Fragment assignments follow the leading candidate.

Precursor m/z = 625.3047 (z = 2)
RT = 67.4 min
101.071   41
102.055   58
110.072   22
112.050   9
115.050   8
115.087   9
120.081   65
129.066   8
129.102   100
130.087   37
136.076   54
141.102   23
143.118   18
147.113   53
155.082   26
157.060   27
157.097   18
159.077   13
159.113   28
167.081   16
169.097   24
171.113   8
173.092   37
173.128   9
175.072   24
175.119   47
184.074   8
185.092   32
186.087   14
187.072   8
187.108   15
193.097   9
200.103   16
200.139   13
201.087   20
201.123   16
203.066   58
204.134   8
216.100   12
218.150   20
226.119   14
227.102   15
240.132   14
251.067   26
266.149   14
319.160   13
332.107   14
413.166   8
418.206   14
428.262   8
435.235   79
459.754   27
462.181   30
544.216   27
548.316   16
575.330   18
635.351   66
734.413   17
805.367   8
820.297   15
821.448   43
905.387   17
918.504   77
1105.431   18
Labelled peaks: 175.119 [y1 +R], 435.235 [y3 +PY], 548.316 [y4 +I], 635.351 [y5 +S], 734.413 [y6 +V], 821.448 [y7 +S], 918.504 [y8 +P], 459.754 [y8^2], 203.066 [b2 +SD], 332.107 [b3 +E], 418.206 [y3-NH3], 175.072 [a2], 102.055 [imm E], 136.076 [imm Y]
Candidates, best first: {"SDEPSVSIPYR": "99%"}
Elemental formula: C54H84N14O20
Monoisotopic mass: 1248.5986 Da
Explained intensity: 37%
Bonds covered: 8 of 10
Protein match: AAA+ ATPase domain-containing protein (D9Q98_010527, A0A9D4TQK9)
Position in protein: 695-705
Organism: Chlorella vulgaris
Order not shown by the fragments: S1-D2, P9-Y10

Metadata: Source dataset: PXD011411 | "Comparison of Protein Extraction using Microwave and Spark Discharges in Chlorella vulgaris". The sample was obtained from Chlorella vulgaris. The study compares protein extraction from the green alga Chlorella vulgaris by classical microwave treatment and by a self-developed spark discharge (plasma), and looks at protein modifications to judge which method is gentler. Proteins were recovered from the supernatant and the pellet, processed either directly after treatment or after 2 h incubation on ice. Sample details: material: whole cells; treatment: spark discharge; extract: pellet; time: directly processed. Digest: trypsin. Instrument used: Q Exactive. Fragmentation used: HCD.